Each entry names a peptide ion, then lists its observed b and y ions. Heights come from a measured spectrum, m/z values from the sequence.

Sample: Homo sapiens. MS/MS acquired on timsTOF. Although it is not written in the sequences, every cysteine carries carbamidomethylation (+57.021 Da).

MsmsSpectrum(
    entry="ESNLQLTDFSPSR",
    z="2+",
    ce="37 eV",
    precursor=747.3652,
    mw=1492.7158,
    peaks=[(331.125,90,"b(3)"),(359.204,86,"y(3)"),(444.209,80,"b(4)"),(446.236,38,"y(4)"),(572.267,67,"b(5)"),(593.304,17,"y(5)"),(685.352,88,"b(6)"),(708.331,41,"y(6)"),(786.399,53,"b(7)"),(809.379,86,"y(7)"),(922.463,90,"y(8)"),(1050.521,55,"y(9)"),(1163.605,100,"y(10)"),(1232.579,65,"b(11)")]
)

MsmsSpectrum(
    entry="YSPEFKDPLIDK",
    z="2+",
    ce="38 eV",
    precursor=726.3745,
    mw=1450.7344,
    peaks=[(477.198,73,"b(4)"),(488.308,53,"y(4)"),(585.361,55,"y(5)"),(700.388,100,"y(6)"),(828.483,75,"y(7)"),(867.388,77,"b(7)"),(1201.646,80,"y(10)")]
)

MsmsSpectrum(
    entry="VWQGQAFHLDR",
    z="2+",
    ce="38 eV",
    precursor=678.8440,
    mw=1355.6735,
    peaks=[(286.155,25,"b(2)"),(403.230,31,"y(3)"),(471.235,35,"b(4)"),(540.289,59,"y(4)"),(670.331,28,"b(6)"),(687.357,66,"y(5)"),(758.394,41,"y(6)"),(886.453,40,"y(7)"),(943.474,51,"y(8)"),(954.458,33,"b(8)"),(1071.533,100,"y(9)")]
)